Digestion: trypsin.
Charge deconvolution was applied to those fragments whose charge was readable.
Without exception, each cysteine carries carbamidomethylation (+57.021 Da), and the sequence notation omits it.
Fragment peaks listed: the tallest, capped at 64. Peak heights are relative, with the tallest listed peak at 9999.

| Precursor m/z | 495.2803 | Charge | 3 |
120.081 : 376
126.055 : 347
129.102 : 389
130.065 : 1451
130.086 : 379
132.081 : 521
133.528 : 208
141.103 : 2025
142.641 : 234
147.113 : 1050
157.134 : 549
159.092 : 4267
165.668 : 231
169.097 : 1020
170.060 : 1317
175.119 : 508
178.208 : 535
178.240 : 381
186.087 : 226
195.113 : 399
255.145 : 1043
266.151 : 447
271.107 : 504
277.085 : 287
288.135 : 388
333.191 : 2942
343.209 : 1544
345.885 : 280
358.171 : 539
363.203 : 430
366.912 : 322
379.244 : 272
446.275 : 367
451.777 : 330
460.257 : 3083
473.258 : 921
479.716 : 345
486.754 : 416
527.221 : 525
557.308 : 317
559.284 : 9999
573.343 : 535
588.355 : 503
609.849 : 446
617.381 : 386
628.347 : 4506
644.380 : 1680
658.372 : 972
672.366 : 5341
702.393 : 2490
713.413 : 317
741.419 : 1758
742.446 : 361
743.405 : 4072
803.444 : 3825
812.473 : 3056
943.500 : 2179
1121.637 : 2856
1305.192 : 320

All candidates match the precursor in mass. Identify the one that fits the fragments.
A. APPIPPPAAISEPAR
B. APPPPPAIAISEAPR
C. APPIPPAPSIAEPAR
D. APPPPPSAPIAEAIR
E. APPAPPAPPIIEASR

Option B: APPPPPAIAISEAPR.

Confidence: 98%
Peak assignments:
mz,ion
141.103,a2
169.097,b2
175.119,y1
195.113,internal PP
255.145,y2-NH3
266.151,b3
343.209,y3
363.203,b4
460.257,b5
557.308,b6
559.284,y5
573.343,internal PPPPAI
609.849,y12 2+
628.347,b7
658.372,y13 2+
672.366,y6
743.405,y7
812.473,b9
1121.637,y11